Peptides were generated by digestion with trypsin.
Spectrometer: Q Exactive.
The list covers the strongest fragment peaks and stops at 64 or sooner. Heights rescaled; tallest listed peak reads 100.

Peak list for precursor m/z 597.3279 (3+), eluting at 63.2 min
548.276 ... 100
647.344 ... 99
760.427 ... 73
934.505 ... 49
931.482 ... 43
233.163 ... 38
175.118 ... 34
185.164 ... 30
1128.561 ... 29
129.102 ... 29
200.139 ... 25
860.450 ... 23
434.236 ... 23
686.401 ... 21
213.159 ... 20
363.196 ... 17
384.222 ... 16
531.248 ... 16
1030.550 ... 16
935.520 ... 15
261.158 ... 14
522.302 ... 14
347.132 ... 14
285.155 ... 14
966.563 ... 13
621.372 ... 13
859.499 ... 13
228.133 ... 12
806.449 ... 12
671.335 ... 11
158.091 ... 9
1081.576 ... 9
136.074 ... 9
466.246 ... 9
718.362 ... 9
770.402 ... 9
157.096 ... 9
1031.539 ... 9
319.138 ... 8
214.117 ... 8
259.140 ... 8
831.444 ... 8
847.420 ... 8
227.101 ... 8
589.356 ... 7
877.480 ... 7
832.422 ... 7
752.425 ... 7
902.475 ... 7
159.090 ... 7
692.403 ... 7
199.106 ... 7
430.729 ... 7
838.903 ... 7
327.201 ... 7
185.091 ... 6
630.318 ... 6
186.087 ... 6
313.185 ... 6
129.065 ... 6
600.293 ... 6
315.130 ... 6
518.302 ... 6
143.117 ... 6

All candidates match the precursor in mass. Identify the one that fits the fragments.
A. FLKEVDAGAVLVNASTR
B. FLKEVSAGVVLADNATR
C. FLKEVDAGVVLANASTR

A (FLKEVDAGAVLVNASTR). Matched b and y ions stand at 14 for A, 3 for B and 8 for C.

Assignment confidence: near certain
Annotation:
129.065 int AG
158.091 y1-NH3
175.118 y1
185.164 int VL-CO
186.087 int NA
213.159 int VL
214.117 int VN
228.133 int GAV
233.163 a2
259.140 y2-NH3
261.158 b2
285.155 int VNA
315.130 int DAGA
327.201 int LVN
363.196 y3
430.729 b8++
434.236 y4
466.246 b9++
518.302 b4
531.248 y5-NH3
548.276 y5
630.318 y6-NH3
647.344 y6
760.427 y7
859.499 y8
860.450 b8
931.482 b9
1030.550 b10